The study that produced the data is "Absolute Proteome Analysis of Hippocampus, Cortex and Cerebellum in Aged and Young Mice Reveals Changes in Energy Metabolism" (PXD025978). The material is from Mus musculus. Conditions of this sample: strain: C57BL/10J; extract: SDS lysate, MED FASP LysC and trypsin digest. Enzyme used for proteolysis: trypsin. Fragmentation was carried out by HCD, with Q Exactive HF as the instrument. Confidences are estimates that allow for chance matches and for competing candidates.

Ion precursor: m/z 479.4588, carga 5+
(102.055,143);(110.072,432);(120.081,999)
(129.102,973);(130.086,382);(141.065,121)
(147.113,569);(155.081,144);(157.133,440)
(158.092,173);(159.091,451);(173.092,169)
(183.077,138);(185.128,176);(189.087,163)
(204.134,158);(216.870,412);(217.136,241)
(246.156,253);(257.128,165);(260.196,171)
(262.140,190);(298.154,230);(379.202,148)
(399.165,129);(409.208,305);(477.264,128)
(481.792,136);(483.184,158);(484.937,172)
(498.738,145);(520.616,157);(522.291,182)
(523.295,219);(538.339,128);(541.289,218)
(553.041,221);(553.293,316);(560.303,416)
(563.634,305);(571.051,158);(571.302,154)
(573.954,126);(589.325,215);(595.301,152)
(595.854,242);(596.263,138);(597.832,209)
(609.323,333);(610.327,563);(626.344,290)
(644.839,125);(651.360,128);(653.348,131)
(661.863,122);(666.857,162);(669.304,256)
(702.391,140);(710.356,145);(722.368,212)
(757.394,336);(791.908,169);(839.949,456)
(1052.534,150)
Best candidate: LASEWKPEIRLPSGSDHVMLK - strong
Mods: none; Formula: C107H173N29O31S; Calculated mass: 2392.2573 Da; Error: +0.1 ppm; Bond coverage: 6 of 20; From protein: Neural cell adhesion molecule 1 (Ncam1, P13595); Residues: 642-662; Protein's organism: Mus musculus; Measured neutral mass: 2392.258 Da; Termini: one end was not made by the enzyme
Peak annotations: y1-18 = 129.102; y1 = 147.113; y15^2+ = 839.949; Imm-W = 159.091; a2 = 157.133; Imm-H = 110.072; y15^3+ = 560.303; y1-17 = 130.086; b14^3+ = 522.291; b2 = 185.128; y13^3+ = 484.937; y2 = 260.196; Imm-E = 102.055; b12-17^2+ = 702.391